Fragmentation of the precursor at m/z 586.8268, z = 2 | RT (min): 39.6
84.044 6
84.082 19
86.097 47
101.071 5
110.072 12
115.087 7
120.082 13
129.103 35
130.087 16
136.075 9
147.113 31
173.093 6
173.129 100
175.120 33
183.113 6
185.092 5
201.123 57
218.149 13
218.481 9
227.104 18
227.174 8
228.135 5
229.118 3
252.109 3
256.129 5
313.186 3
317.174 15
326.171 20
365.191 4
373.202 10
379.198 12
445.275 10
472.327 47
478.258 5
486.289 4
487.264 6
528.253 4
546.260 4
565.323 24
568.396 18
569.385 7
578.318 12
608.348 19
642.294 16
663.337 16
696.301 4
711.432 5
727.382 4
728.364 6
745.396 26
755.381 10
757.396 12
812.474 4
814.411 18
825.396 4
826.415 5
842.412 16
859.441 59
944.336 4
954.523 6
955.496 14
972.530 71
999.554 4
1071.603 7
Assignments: [(147.113, "y1 +K"), (218.149, "y2 +A"), (445.275, "y4 +NL"), (608.348, "y5 +Y"), (745.396, "y6 +H"), (373.202, "y6^2+"), (859.441, "y7 +N"), (972.530, "y8 +I"), (1071.603, "y9 +V"), (201.123, "b2 +TV"), (728.364, "b6"), (842.412, "b7 +N"), (955.496, "b8 +L"), (478.258, "b8^2+"), (129.103, "y1-H2O"), (130.087, "y1-NH3"), (183.113, "b2-H2O"), (825.396, "b7-NH3"), (173.129, "a2"), (578.318, "p-NH3^2+"), (228.135, "internal IN"), (252.109, "internal NH"), (365.191, "internal INH"), (528.253, "internal INHY"), (84.082, "imm. K-NH3"), (86.097, "imm. L/I"), (110.072, "imm. H"), (136.075, "imm. Y")]
What it could be:
* TVINHYNLAK - very strong, 99%
Calculated monoisotopic mass: 1171.6350 Da
Bond coverage: 9 of 9
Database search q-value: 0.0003

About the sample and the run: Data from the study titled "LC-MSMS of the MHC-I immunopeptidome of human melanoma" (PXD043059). This one is from Homo sapiens. Recorded for this sample: extract: MHC class I immunoprecipitated peptides. Digestion: none; peptides measured without protease treatment. Instrument: orbitrap.